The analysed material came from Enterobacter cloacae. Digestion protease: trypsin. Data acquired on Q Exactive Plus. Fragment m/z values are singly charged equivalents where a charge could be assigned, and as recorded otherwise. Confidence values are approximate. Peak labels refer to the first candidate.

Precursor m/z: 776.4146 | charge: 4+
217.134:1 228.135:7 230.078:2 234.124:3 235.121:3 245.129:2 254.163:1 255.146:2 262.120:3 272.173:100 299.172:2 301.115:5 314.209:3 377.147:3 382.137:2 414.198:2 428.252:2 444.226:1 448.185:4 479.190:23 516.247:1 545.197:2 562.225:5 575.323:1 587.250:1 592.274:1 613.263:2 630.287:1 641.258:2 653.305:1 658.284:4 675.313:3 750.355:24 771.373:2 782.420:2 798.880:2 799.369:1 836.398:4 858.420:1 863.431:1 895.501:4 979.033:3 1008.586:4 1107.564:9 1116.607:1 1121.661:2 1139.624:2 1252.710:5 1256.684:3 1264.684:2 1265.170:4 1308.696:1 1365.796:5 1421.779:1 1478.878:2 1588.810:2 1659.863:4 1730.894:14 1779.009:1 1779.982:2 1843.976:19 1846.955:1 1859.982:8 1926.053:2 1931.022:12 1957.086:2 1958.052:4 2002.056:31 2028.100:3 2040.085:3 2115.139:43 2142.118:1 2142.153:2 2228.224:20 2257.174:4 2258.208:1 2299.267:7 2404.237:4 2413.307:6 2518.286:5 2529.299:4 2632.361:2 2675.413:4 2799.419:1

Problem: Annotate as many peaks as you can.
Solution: 272.17 y2, 516.25 y4, 653.31 y5, 750.36 y6, 1107.56 y9, 1859.98 y16, 1931.02 y17, 2002.06 y18, 2115.14 y19, 2228.22 y20, 2299.27 y21, 2413.31 y22, 2675.41 y24, 314.21 b3, 428.25 b4, 575.32 b5, 254.16 y2-H2O, 255.15 y2-NH3, 217.13 int PF-CO, 228.14 int IN, 230.08 int DN, 234.12 int NF-CO, 235.12 int PH, 245.13 int PF, 262.12 int NF, 299.17 int NAI, 301.12 int DNA, 377.15 int NFD, 382.14 int HED, 414.20 int DNAI, 448.19 int FDNA, 479.19 int PHED

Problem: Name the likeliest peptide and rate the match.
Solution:
- TVINFDNAIIAAGSRPIELPFIPHEDPR - near certain